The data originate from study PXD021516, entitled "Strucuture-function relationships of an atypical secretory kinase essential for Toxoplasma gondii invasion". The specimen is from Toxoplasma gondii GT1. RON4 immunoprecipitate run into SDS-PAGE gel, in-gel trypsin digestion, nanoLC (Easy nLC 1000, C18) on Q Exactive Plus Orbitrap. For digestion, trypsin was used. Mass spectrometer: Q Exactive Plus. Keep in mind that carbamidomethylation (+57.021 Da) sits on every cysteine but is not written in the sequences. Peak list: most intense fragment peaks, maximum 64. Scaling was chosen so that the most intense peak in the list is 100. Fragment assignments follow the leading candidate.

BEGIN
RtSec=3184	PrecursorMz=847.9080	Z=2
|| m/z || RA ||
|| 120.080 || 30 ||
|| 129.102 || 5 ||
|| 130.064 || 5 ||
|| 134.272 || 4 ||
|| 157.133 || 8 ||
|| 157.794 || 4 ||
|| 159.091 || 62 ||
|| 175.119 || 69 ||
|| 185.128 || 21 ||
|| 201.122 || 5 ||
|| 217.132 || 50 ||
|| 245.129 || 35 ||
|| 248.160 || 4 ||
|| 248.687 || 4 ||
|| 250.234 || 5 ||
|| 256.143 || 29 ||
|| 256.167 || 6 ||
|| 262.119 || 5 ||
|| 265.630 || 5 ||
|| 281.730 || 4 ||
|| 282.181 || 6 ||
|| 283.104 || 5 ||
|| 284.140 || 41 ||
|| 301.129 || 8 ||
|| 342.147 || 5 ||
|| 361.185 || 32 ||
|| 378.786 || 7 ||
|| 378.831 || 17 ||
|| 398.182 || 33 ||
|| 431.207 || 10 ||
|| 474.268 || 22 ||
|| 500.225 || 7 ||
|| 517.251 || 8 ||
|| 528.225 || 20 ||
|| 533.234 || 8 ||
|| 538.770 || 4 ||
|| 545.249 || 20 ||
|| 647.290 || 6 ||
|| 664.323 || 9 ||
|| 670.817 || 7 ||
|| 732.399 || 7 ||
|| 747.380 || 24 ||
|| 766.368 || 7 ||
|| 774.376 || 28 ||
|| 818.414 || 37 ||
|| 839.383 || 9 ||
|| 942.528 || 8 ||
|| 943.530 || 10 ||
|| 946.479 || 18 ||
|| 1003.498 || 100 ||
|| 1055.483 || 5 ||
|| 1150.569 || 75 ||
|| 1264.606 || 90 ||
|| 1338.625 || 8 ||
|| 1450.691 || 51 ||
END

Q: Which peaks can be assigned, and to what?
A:
  175.119 y1
  361.185 y3
  474.268 y4
  747.380 y6
  818.414 y7
  946.479 y8
  1003.498 y9
  1150.569 y10
  1264.606 y11
  1450.691 y12
  774.376 y13 2+
  245.129 b2
  431.207 b3
  545.249 b4
  528.225 b4-NH3
  217.132 a2
  157.133 internal-IA-CO
  185.128 internal-IA
  256.143 internal-PW-CO
  262.119 internal-NF
  284.140 internal-PW
  301.129 internal-WN
  398.182 internal-PWN
  120.080 imm(F)
  159.091 imm(W)

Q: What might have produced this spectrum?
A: FPWNFGQACIIADR
Match confidence: 0.99

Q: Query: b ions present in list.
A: b2, b3 and b4.

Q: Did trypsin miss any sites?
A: It has none.

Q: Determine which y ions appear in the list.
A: y1, y3, y4, y6, y7, y8, y9, y10, y11, y12 and y13.